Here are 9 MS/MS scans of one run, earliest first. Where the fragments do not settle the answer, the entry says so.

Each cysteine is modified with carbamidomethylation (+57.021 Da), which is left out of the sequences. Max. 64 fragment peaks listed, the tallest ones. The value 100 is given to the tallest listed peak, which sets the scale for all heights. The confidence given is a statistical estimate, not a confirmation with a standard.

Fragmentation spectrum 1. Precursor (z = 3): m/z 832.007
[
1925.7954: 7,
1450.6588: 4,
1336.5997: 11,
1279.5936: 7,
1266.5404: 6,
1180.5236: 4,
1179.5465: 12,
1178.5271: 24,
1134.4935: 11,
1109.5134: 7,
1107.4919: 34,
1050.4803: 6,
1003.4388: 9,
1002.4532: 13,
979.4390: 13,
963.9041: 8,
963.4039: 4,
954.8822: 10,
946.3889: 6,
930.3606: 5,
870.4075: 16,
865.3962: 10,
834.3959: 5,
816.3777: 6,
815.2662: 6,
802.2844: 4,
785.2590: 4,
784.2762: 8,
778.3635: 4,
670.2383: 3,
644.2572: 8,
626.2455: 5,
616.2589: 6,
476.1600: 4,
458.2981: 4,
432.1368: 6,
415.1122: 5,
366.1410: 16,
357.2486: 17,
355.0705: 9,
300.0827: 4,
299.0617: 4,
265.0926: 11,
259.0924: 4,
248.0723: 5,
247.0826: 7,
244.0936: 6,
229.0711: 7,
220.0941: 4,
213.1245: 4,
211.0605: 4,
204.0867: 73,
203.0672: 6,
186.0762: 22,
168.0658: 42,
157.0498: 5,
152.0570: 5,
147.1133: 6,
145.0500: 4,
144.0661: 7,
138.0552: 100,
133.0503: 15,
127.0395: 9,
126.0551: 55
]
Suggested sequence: unknown

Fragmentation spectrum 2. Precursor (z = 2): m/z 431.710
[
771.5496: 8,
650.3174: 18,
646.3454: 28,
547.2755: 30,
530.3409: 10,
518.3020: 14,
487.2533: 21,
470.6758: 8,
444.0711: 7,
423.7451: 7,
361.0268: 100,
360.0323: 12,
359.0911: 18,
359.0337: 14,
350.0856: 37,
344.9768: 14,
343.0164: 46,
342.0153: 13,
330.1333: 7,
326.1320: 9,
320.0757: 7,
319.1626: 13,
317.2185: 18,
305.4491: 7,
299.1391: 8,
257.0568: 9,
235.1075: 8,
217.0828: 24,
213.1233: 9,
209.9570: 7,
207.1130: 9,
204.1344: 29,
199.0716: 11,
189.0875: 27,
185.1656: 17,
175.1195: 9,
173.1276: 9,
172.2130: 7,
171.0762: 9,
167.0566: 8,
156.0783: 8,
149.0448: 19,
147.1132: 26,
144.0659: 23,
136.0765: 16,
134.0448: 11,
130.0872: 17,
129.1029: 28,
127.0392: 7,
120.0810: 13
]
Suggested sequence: DTVDDIGK (85%)
Explained peaks: 547.2755 (y5) | 204.1344 (y2) | 129.1029 (y1-H2O) | 646.3454 (y6) | 189.0875 (a2) | 147.1132 (y1) | 217.0828 (b2) | 317.2185 (y3) | 130.0872 (y1-NH3) | 199.0716 (b2-H2O) | 330.1333 (internal VDD)

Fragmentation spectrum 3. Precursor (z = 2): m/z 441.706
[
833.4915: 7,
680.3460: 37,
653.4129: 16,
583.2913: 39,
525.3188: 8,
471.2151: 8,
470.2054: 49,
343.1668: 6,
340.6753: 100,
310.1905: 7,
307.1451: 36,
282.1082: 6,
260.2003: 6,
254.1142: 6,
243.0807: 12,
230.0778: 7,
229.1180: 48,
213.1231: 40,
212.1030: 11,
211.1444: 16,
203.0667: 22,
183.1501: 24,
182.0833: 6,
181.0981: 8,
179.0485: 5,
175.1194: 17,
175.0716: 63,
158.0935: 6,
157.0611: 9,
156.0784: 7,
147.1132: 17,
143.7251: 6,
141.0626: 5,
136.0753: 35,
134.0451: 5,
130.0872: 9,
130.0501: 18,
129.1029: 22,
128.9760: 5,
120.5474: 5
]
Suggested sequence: DSPLYCK (90%)
Explained peaks: 340.6753 (y5 2+) | 175.0716 (a2) | 470.2054 (y3) | 583.2913 (y4) | 680.3460 (y5) | 307.1451 (y2) | 136.0753 (immonium Y) | 183.1501 (internal PL-CO) | 129.1029 (y1-H2O) | 203.0667 (b2) | 147.1132 (y1) | 211.1444 (internal PL) | 130.0872 (y1-NH3) | 282.1082 (b3-H2O)

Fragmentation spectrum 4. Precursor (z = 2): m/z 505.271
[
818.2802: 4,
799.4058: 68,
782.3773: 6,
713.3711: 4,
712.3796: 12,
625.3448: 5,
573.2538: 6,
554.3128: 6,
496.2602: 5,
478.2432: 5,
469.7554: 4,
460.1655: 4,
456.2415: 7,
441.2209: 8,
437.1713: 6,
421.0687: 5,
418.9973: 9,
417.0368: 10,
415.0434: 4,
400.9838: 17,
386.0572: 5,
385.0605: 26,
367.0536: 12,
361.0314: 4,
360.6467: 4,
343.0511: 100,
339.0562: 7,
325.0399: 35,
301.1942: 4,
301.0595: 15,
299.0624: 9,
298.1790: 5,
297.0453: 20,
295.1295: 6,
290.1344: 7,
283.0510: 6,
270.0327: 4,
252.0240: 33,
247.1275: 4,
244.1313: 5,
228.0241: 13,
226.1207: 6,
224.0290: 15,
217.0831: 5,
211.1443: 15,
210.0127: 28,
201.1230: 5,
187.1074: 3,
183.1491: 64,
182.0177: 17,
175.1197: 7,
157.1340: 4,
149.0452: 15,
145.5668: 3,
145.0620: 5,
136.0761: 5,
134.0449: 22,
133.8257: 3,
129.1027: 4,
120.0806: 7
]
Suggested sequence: no reliable match

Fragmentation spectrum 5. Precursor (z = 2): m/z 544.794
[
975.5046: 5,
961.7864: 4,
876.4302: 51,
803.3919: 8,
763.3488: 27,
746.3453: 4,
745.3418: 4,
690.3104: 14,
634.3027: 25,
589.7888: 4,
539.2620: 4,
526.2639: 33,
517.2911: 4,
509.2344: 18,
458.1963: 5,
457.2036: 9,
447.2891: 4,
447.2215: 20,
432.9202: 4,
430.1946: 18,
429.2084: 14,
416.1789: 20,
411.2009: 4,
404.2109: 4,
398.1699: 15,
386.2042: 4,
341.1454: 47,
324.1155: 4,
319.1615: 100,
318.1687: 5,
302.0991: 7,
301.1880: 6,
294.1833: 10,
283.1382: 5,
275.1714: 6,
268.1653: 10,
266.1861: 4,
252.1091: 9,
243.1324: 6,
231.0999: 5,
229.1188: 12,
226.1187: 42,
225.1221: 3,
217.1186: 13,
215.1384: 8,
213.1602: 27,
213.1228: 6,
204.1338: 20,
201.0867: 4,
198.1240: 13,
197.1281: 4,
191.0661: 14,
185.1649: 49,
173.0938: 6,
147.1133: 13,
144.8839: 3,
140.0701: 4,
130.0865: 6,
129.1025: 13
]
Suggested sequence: LVIETEEQK (99%)
Explained peaks: 876.4302 (y7) | 185.1649 (a2) | 213.1602 (b2) | 763.3488 (y6) | 634.3027 (y5) | 129.1025 (y1-H2O) | 147.1133 (y1) | 130.0865 (y1-NH3) | 275.1714 (y2) | 975.5046 (y8) | 386.2042 (y3-H2O) | 404.2109 (y3) | 745.3418 (y6-H2O)

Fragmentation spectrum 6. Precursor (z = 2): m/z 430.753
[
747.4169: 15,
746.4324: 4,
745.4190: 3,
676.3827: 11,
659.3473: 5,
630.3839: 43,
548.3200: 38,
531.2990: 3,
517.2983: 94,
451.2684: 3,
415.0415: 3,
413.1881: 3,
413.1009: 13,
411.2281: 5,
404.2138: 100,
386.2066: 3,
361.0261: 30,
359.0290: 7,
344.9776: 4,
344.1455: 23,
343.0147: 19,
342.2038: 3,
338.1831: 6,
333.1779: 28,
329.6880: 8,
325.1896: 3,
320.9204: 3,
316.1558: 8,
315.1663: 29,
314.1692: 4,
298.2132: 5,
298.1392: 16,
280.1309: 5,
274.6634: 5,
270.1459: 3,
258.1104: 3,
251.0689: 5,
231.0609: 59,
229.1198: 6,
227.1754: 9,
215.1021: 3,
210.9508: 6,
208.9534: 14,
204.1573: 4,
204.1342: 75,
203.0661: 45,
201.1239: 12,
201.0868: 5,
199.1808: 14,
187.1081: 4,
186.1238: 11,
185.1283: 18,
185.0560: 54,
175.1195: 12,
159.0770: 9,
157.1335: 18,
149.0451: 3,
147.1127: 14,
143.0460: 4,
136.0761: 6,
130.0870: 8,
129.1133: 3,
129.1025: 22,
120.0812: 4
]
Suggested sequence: IAQPLYR (90%)
Explained peaks: 548.3200 (y4) | 185.1283 (b2) | 157.1335 (a2) | 747.4169 (y6) | 175.1195 (y1) | 676.3827 (y5) | 338.1831 (y2) | 136.0761 (immonium Y) | 274.6634 (y4 2+) | 659.3473 (y5-NH3) | 531.2990 (y4-NH3) | 451.2684 (y3) | 129.1133 (immonium R)
Likely interfering peptide: DDLLAEGK, charge 2, m/z 430.72; its peaks: 147.1127 (y1) | 204.1342 (y2) | 231.0609 (b2) | 333.1779 (y3) | 344.1455 (b3) | 404.2138 (y4) | 517.2983 (y5) | 630.3839 (y6)

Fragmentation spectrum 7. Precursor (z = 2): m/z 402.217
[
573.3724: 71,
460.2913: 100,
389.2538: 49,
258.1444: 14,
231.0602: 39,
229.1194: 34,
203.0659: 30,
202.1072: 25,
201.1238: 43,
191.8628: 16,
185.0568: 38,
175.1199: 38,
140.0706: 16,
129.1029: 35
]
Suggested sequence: DDLATLR (85%)
Explained peaks: 460.2913 (y4) | 573.3724 (y5) | 389.2538 (y3) | 201.1238 (internal DL-CO) | 231.0602 (b2) | 175.1199 (y1) | 229.1194 (internal DL) | 203.0659 (a2)

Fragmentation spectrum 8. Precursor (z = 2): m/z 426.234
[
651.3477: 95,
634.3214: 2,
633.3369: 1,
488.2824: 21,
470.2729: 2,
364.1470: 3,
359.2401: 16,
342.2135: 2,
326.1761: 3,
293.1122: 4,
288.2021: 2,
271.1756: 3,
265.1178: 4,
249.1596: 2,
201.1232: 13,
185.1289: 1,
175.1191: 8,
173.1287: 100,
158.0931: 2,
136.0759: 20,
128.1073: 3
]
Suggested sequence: SIYEALR (95%)
Explained peaks: 173.1287 (a2) | 651.3477 (y5) | 488.2824 (y4) | 136.0759 (immonium Y) | 359.2401 (y3) | 201.1232 (b2) | 175.1191 (y1) | 293.1122 (internal YE) | 265.1178 (internal YE-CO) | 364.1470 (internal YEA) | 326.1761 (y5 2+) | 271.1756 (y2-NH3) | 634.3214 (y5-NH3) | 342.2135 (y3-NH3) | 288.2021 (y2) | 470.2729 (y4-H2O) | 158.0931 (y1-NH3) | 633.3369 (y5-H2O) | 185.1289 (internal AL)

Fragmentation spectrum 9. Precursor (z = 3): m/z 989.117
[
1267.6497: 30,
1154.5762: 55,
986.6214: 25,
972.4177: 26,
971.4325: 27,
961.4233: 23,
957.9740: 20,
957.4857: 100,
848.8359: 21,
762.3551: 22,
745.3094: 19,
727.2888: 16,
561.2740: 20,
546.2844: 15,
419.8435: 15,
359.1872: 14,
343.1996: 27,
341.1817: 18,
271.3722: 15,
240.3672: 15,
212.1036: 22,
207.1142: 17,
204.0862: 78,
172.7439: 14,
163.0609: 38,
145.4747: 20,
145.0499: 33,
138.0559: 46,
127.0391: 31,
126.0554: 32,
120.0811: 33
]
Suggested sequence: no peptide assigned

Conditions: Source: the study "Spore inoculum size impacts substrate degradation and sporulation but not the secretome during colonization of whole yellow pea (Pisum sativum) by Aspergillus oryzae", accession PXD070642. Species listed for the study: Lathyrus oleraceus and Aspergillus oryzae RIB40. The study asks how spore inoculum size affects solid-state fermentation of whole yellow pea by Aspergillus oryzae, grown for 7 days. Aqueous extracts of colonized peas from different inoculum sizes were compared by secretome proteomics, alongside enzyme assays, colonization, biomass loss and sporulation. Sample conditions: material: aqueous extract of colonized pea; time: 7 days; medium: whole yellow pea (solid-state fermentation). Digest: trypsin. Mass spectrometer: Orbitrap Exploris 480.